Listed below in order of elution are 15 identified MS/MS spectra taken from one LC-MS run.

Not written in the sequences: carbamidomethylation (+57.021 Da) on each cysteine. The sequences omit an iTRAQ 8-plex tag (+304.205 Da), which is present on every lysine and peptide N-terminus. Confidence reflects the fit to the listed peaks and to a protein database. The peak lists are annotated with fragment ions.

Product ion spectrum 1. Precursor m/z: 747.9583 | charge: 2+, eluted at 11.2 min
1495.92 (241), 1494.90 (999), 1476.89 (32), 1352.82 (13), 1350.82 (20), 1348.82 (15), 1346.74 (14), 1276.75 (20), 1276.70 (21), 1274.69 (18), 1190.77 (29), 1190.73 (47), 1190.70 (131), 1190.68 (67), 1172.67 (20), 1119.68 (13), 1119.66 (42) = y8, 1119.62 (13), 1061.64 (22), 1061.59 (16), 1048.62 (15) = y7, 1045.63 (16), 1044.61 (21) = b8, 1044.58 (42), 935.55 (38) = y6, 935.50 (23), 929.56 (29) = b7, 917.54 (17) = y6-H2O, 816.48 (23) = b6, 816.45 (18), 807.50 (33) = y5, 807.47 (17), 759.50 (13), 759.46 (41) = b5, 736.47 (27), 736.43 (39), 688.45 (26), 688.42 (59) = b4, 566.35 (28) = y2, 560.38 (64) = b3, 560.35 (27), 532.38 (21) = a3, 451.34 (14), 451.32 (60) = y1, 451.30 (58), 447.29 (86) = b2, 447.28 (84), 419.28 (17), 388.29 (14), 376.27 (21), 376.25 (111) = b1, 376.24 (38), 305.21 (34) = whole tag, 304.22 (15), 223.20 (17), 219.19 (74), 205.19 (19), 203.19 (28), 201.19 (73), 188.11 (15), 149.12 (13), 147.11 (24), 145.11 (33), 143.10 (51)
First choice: AAIQAGIDK
Conf.: 99%
Modifications: only the fixed ones | Precursor mass error: -0.4 ppm | Precursor neutral mass: 1493.902 Da | Residues whose order the peaks leave open: none

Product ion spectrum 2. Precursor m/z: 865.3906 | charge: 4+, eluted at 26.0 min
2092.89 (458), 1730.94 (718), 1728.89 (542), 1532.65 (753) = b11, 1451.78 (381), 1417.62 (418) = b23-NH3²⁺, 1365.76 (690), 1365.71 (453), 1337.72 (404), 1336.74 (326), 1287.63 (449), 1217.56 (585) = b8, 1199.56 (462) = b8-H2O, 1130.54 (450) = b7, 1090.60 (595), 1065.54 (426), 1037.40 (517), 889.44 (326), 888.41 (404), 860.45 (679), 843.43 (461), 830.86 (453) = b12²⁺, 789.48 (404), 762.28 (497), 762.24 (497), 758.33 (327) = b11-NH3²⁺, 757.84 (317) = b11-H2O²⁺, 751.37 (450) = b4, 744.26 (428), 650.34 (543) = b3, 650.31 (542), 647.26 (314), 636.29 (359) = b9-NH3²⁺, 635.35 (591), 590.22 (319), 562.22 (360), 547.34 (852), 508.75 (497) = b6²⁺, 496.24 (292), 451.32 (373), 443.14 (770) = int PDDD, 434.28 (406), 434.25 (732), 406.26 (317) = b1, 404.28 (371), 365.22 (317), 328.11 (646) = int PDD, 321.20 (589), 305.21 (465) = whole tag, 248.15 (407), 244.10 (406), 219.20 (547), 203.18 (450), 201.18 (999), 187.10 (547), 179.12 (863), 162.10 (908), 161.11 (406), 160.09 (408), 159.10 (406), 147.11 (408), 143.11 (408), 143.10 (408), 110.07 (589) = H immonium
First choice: TEDTHQNSAEDQSTQDIPDDDFGDFQAAG
Conf.: 90%
Modifications: only the fixed ones | Precursor mass error: +20.9 ppm | Precursor neutral mass: 3457.533 Da | Residues whose order the peaks leave open: E2-D3, H5-Q6, A9-D11, S13-G29

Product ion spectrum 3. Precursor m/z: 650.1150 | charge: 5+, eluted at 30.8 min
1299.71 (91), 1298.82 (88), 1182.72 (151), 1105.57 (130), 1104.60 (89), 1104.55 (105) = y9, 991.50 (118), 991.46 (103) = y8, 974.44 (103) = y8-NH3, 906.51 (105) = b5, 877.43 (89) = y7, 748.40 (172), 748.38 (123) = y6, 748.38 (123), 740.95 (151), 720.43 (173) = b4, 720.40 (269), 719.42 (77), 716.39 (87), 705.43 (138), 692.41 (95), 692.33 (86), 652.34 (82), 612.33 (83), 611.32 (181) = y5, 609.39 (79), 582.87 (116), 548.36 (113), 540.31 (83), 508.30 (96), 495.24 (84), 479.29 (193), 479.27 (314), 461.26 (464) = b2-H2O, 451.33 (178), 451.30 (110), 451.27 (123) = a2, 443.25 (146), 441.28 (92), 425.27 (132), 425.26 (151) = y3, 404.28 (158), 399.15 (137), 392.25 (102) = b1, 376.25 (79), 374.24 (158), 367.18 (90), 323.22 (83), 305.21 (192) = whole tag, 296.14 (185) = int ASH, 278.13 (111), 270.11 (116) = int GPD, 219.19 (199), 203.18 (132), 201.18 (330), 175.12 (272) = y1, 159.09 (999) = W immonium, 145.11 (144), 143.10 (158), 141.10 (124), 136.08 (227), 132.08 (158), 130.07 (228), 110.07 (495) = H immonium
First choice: SSLQWVASHAGATGPDSWLNEHADLHR
Conf.: 90%
Modifications: only the fixed ones | Precursor mass error: -16.1 ppm | Precursor neutral mass: 3245.539 Da | Residues whose order the peaks leave open: S2-Q4, V6-W18, A23-D24, L25-H26

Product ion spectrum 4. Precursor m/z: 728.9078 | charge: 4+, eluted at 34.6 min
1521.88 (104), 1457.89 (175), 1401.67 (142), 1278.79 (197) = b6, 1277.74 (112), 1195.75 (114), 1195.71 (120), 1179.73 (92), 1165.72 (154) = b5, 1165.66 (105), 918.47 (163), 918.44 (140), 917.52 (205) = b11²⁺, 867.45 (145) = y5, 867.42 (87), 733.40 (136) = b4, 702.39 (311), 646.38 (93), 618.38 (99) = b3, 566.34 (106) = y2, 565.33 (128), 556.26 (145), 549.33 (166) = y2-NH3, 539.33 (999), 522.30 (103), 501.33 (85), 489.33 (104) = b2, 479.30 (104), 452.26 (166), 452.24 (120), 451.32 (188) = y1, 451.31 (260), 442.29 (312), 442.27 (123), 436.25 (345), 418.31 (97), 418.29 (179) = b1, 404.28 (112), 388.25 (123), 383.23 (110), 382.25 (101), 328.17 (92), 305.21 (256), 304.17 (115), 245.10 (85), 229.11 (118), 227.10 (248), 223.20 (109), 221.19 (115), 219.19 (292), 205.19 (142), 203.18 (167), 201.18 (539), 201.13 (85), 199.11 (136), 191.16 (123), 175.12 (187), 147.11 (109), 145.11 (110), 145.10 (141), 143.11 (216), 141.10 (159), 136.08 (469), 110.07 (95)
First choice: LAEDKIPELTDIVGDEDK
Conf.: 99%
Modifications: only the fixed ones | Precursor mass error: -4.7 ppm | Precursor neutral mass: 2911.602 Da | Residues whose order the peaks leave open: P7-D11, I12-V13, G14-E16

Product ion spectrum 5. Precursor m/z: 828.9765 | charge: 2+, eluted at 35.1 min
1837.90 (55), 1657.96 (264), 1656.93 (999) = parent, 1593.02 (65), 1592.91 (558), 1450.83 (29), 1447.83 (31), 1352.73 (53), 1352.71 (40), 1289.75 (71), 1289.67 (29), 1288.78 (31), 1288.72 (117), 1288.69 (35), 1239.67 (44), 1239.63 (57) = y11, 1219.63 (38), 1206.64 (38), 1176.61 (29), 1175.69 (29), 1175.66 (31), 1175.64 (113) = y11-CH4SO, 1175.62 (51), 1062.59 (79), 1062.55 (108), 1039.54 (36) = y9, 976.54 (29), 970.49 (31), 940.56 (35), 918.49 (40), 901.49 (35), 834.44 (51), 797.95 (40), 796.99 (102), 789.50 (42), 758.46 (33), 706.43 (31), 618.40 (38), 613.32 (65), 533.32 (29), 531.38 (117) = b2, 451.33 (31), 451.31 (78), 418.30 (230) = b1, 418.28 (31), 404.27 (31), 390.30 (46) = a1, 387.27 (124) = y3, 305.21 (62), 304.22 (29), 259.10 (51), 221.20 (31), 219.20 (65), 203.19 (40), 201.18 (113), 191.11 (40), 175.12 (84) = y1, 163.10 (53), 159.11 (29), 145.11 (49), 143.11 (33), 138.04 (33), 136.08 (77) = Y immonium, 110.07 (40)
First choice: LISGM(ox)YLGDIVR
Conf.: 85%
Other contenders: anything else - 15%
Modifications: oxidation on M5 | Precursor mass error: +9.7 ppm | Precursor neutral mass: 1655.938 Da | Residues whose order the peaks leave open: G4-D9, I10-V11

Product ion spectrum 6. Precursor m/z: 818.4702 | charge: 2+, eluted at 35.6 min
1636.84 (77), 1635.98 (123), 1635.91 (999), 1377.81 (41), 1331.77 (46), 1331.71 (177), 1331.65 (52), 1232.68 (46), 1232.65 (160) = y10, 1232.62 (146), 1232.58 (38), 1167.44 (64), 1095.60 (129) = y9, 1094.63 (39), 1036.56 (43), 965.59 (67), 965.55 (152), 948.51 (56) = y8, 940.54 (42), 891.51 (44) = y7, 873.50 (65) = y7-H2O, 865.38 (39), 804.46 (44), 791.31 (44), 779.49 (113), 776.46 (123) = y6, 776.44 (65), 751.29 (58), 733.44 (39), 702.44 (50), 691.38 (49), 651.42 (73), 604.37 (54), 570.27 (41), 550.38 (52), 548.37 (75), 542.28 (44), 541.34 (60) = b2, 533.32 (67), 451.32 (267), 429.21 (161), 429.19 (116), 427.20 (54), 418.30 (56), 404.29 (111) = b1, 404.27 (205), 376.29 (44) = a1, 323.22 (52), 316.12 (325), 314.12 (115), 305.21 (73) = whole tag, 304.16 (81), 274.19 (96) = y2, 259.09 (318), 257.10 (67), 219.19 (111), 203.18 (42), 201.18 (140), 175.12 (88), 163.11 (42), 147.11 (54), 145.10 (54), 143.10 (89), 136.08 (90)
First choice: VHFGDLFLEVR
Conf.: 90%
Modifications: only the fixed ones | Precursor mass error: +10.5 ppm | Precursor neutral mass: 1634.926 Da | Residues whose order the peaks leave open: L6-E9, V10-R11

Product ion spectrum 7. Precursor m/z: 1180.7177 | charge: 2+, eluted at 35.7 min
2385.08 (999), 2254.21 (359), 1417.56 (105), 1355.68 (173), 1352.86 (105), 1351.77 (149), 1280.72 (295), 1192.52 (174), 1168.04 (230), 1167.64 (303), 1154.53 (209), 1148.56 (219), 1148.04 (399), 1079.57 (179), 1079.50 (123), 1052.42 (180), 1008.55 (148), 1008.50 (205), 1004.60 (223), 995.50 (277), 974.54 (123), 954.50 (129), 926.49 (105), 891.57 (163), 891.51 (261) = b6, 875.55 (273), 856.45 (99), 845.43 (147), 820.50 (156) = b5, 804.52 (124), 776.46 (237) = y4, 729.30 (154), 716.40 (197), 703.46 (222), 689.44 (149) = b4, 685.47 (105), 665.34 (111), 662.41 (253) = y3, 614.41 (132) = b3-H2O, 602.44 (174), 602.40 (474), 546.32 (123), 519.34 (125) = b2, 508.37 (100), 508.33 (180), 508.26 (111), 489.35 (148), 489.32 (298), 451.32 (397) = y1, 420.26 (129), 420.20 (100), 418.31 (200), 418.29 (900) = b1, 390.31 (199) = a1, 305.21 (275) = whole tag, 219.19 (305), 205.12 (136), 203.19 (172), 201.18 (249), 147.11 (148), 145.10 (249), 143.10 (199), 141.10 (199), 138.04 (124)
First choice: ITIGMAPAELAIVNPNK
Conf.: 90%
Modifications: only the fixed ones | Precursor mass error: +19.1 ppm | Precursor neutral mass: 2359.421 Da | Residues whose order the peaks leave open: I3-G4, P7-V13, P15-N16

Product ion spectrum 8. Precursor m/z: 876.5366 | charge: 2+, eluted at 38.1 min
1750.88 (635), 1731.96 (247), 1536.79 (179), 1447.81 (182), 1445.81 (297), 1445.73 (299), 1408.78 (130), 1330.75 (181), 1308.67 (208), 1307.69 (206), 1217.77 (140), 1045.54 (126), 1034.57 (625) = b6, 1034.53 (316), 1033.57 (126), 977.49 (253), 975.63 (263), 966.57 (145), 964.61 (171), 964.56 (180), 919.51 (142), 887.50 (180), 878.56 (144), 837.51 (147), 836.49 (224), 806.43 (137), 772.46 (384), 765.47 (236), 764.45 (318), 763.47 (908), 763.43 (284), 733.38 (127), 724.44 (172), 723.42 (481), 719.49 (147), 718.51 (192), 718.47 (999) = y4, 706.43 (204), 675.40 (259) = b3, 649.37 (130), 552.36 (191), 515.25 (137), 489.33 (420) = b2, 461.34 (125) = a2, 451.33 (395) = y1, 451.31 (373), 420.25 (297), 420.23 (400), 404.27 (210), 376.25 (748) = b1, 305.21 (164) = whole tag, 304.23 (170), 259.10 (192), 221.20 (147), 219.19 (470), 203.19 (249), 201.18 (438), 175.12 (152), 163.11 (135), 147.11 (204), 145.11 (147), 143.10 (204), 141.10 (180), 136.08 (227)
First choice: AIWMLDPGIK
Conf.: 98%
Modifications: only the fixed ones | Precursor mass error: +18.3 ppm | Precursor neutral mass: 1751.059 Da | Residues whose order the peaks leave open: M4-D6, P7-I9

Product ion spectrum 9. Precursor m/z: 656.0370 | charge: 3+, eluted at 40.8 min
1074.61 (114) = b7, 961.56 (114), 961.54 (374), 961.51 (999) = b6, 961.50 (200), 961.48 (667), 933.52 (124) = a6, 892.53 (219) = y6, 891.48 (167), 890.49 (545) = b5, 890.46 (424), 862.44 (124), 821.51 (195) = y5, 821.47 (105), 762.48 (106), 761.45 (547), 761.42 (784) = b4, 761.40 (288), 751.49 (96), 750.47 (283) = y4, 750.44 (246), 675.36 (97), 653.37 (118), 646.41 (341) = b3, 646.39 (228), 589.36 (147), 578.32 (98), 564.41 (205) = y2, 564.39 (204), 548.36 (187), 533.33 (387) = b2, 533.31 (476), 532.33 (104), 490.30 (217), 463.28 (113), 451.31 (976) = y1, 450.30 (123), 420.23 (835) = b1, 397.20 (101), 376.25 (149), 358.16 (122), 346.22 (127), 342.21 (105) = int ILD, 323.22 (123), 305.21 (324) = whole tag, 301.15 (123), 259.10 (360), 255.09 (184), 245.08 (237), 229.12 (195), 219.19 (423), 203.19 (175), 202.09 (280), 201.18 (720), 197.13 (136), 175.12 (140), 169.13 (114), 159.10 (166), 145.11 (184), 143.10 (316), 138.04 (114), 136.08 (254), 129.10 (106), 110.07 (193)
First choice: DILDEAIAAGELK
Conf.: 99%
Modifications: only the fixed ones | Precursor mass error: -17.9 ppm | Precursor neutral mass: 1965.089 Da | Residues whose order the peaks leave open: G10-E11

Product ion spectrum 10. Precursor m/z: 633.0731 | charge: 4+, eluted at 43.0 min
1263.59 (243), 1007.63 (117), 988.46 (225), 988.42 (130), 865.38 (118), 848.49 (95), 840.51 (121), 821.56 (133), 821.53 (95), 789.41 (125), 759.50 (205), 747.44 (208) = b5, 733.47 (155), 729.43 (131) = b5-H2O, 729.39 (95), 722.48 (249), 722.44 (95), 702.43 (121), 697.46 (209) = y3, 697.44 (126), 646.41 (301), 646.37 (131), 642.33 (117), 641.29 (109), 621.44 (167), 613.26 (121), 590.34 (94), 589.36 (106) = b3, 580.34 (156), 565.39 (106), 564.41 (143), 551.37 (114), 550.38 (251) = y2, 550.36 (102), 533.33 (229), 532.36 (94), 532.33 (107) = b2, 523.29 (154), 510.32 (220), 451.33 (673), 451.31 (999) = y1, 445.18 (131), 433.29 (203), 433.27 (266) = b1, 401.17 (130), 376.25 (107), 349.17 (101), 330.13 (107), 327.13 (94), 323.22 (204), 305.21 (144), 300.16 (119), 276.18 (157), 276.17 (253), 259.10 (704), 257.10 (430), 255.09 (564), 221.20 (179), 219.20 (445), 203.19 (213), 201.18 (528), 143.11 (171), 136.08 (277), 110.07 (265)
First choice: QVGGTFSSLGAFDTCFVK
Conf.: 90%
Modifications: only the fixed ones | Precursor mass error: -22.2 ppm | Precursor neutral mass: 2528.263 Da | Residues whose order the peaks leave open: G4-T5, F6-C15

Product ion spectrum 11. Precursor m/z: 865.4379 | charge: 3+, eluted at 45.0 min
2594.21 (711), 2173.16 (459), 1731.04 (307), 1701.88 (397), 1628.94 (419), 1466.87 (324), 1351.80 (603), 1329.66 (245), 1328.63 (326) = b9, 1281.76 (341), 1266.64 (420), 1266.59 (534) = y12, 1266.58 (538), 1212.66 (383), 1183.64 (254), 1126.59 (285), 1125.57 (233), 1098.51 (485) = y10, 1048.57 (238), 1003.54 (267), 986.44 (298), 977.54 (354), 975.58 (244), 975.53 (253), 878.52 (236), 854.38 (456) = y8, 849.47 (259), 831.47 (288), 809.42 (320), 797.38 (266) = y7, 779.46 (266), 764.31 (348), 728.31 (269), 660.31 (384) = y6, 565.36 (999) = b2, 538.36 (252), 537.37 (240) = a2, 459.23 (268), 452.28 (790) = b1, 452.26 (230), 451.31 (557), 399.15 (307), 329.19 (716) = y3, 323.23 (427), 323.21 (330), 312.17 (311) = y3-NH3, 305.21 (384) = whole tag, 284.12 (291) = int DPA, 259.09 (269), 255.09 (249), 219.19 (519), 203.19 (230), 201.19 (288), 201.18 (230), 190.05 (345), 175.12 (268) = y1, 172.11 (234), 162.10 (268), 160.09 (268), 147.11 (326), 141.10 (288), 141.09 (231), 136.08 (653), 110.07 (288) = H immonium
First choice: FLPSEFGMDPALMGHAMEPGR
Conf.: 90%
Modifications: only the fixed ones | Precursor mass error: +18.7 ppm | Precursor neutral mass: 2593.292 Da | Residues whose order the peaks leave open: P3-D9, P10-A11, L12-M13, A16-E18, P19-G20

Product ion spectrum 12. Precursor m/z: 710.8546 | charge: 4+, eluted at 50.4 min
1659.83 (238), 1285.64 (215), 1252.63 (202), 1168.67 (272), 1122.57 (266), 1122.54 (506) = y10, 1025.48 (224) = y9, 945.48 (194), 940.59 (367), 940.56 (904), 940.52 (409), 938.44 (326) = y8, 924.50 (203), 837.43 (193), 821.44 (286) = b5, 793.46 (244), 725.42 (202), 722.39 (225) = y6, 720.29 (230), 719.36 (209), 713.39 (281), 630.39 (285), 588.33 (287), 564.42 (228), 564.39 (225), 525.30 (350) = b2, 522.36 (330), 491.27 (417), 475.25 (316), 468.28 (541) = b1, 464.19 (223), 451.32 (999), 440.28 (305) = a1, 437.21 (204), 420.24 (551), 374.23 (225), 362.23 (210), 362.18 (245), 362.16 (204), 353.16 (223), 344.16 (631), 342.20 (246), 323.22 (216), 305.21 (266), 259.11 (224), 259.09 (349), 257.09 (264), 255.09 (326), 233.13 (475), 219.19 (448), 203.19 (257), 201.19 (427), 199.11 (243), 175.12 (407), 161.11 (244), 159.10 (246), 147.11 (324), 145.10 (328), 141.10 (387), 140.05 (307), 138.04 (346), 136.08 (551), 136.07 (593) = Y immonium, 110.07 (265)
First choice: YGPAQM(ox)PYTLLYPSSEEGLTFR
Conf.: 90%
Modifications: oxidation on M6 | Precursor mass error: -5.4 ppm | Precursor neutral mass: 2839.389 Da | Residues whose order the peaks leave open: P3-Q5, M6-Y12, S15-E16, E17-R22

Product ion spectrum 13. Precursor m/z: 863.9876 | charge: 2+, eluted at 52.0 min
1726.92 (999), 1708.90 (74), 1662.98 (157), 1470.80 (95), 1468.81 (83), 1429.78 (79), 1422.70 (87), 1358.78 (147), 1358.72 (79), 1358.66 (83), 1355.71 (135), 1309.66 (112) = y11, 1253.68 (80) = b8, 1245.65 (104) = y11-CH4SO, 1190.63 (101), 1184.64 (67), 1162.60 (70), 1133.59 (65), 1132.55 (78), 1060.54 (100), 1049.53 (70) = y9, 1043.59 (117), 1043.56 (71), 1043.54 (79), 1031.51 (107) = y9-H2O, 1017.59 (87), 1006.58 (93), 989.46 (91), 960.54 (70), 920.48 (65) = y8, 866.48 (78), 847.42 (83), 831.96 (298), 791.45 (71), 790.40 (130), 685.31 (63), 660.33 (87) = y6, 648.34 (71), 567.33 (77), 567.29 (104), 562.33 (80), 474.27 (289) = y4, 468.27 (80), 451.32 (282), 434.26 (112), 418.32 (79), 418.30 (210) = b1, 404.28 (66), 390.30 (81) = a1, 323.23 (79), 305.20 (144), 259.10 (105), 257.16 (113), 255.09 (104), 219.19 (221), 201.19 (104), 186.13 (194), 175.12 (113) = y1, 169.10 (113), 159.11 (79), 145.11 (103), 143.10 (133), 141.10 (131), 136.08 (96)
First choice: IIM(ox)ELFADTTPR
Conf.: 99%
Modifications: oxidation on M3 | Precursor mass error: +19.0 ppm | Precursor neutral mass: 1725.961 Da | Residues whose order the peaks leave open: I2-M3, L5-F6, A7-D8, T9-P11

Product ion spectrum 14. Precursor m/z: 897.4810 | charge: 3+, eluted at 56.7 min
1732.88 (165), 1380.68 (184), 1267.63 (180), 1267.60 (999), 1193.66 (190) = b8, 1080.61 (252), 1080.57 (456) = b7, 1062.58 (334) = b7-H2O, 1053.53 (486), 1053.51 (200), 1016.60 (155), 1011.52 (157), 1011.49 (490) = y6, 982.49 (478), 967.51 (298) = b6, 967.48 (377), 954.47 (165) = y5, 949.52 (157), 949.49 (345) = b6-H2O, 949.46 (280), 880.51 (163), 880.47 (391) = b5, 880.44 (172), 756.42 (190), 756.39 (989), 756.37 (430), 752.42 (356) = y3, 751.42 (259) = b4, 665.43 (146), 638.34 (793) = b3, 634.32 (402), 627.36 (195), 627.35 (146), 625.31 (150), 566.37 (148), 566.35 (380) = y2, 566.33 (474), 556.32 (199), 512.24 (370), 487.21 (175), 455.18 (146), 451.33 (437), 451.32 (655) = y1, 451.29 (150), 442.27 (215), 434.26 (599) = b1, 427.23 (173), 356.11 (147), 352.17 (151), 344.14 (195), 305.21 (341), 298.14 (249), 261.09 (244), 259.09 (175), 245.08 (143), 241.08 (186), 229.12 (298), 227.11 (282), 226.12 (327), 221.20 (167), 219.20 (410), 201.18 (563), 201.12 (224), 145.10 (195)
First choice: EFGIESLIEEDLGSDWDK
Conf.: 99%
Modifications: only the fixed ones | Precursor mass error: +23.3 ppm | Precursor neutral mass: 2689.421 Da | Residues whose order the peaks leave open: F2-G3, E9-L12, S14-D15

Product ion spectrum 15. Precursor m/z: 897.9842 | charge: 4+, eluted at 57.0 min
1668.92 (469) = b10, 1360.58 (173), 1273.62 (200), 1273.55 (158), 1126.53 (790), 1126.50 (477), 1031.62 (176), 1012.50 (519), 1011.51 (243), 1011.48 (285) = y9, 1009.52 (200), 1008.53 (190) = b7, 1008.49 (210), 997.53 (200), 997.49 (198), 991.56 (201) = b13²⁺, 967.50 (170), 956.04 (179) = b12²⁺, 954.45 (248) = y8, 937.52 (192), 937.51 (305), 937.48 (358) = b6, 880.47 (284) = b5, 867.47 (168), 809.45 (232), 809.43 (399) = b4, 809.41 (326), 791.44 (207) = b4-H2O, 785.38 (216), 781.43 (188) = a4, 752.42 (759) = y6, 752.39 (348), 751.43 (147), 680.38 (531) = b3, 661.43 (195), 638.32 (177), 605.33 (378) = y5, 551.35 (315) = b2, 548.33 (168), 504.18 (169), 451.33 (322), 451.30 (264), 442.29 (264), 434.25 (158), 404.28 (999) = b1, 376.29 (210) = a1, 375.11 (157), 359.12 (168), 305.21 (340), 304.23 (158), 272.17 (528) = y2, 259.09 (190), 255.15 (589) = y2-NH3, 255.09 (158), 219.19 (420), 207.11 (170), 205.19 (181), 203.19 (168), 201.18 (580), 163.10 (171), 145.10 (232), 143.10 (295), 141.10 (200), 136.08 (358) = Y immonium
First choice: VFEEAGALDKLEAFTSFNGSDFYGLPR
Conf.: 99%
Modifications: only the fixed ones | Precursor mass error: +18.9 ppm | Precursor neutral mass: 3587.908 Da | Residues whose order the peaks leave open: L8-K10, L11-E12, F14-N18, S20-D21, Y23-L25, P26-R27

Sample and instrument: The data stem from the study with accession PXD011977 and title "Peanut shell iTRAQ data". Organism of origin: Arachis hypogaea. Sample details: run type: fraction series; material: shell; extract: high-pH reversed-phase peptide fraction; itraq channels: mixed treatment conditions. Proteolysis: trypsin. MS/MS acquired on TripleTOF 5600.